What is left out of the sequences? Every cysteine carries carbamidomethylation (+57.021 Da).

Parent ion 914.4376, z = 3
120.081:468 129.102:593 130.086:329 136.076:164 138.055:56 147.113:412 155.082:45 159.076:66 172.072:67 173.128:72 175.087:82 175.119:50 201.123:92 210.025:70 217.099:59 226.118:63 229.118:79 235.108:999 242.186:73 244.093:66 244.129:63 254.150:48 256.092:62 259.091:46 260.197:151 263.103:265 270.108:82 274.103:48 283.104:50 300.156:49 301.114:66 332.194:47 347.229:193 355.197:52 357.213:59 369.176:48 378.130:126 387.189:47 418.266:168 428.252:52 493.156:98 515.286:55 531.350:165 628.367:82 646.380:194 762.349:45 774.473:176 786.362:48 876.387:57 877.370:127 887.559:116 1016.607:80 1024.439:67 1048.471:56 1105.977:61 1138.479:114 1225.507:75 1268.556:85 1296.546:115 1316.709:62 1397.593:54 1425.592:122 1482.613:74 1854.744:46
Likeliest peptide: DFDDLDRFNSAEGNEELKDIASLK
Certainty: 0.99
PTMs: none
Formula: C117H181N31O45
Monoisotopic mass: 2740.2828 Da
Precursor error: +3.0 ppm
Backbone bonds with an ion: 19 of 23
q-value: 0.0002
Measured neutral mass: 2740.291 Da
Annotation:
mz,ion
235.11,a2
129.10,y1-H2O
120.08,imm(F)
147.11,y1
130.09,y1-NH3
263.10,b2
646.38,y6
347.23,y3
774.47,y7
418.27,y4
531.35,y5
260.20,y2
877.37,b7
378.13,b3
1425.59,b12
887.56,y8
1296.55,b11
1138.48,b9
493.16,b4
201.12,y4-NH3^2+
1268.56,a11
628.37,y6-H2O
1016.61,y9
229.12,DL internal
1225.51,b10
1482.61,b13
242.19,y2-H2O
172.07,GN internal
1024.44,b8
244.09,NE internal
159.08,SA internal
301.11,EGN internal
244.13,KD internal
1316.71,y12
1105.98,b19^2+
357.21,LKD internal
1048.47,b18^2+
1397.59,a12
428.25,KDIA internal
283.10,EGN-H2O internal
300.16,DIA internal
387.19,DIAS internal
259.09,EE internal
1854.74,b16

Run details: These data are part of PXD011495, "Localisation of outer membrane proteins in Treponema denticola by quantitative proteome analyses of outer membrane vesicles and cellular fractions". This sample is of Treponema denticola ATCC 35405 origin. The sample: strain: ATCC 35405. The peptides come from proteins digested with trypsin. These spectra were measured on Q Exactive.